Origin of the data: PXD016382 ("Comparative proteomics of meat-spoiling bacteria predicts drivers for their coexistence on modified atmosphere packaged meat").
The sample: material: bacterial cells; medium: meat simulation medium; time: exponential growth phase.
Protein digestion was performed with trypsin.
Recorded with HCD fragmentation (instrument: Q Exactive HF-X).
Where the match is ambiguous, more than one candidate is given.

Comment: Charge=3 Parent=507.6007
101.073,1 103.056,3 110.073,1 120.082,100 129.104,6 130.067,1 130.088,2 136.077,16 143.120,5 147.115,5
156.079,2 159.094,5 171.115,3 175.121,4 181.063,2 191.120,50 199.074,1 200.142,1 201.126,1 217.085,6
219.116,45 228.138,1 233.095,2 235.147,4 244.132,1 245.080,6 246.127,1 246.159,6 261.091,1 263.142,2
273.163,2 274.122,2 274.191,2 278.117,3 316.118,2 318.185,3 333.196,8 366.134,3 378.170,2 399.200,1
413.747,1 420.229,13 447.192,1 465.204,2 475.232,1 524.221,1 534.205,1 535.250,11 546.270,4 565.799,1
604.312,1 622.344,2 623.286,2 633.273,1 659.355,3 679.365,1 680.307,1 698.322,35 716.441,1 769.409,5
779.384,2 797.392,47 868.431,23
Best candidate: YNLDLDKIANDAR (90%)
Modified residues: none | Elemental formula: C65H105N19O23 | Precursor mass error: +11.3 ppm | Matched intensity: 9%
Ion assignments: y1 (175.121), y2 (246.159), y4 (475.232), y5 (546.270), y6 (659.355), y10++ (565.799), y11++ (622.344), y12++ (679.365), b2 (278.117), b2-NH3 (261.091), imm Y (136.077)
Likely interfering peptide: FAVYDSWK (2+), giving y1 (147.115), b2 (219.116), b3 (318.185), y2 (333.196), y3 (420.229), y5 (698.322), y6 (797.392), y7 (868.431)